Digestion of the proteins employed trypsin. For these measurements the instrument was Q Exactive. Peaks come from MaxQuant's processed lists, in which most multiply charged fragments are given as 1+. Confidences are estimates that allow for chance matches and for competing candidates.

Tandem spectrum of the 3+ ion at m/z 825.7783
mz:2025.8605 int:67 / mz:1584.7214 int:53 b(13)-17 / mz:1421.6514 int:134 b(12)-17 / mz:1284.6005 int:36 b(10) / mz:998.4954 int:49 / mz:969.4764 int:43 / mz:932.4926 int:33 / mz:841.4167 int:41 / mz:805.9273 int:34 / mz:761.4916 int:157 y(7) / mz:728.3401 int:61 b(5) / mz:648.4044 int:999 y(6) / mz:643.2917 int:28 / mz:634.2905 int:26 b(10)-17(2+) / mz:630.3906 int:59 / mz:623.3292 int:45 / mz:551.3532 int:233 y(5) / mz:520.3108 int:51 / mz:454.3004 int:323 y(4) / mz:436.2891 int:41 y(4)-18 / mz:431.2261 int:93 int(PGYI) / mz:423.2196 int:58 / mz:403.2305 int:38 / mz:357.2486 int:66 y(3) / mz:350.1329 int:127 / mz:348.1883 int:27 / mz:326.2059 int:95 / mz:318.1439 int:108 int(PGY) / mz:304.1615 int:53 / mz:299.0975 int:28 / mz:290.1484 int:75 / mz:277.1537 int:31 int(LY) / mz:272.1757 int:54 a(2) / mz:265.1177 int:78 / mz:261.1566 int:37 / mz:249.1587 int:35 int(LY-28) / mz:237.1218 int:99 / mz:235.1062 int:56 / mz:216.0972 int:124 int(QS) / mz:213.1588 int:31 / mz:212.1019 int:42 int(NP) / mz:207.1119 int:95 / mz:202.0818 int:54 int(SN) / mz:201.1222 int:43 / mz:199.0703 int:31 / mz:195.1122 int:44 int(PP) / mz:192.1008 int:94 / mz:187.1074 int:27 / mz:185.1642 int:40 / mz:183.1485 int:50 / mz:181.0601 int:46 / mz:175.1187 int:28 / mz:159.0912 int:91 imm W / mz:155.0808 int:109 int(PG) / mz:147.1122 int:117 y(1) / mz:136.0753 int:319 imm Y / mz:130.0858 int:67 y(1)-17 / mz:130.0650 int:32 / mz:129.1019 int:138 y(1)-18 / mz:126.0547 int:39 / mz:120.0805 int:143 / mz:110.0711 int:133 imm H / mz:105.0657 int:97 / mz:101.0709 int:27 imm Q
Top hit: WLYHQLQSNNPGYIIPPPPLK 90%
Elemental formula: C119H175N29O29 | Error: +0.8 ppm | Matched intensity: 65% | Cleavages seen: 8 of 20 | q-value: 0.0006 | Protein match: Sorting nexin 1 (DASC09_011660, A0AAV5QGV7) | Protein positions: 418-438 | Observed mass: 2474.313 Da | Residues the ladder does not order: W1-Q5, L6-N10, P11-I14, P19-L20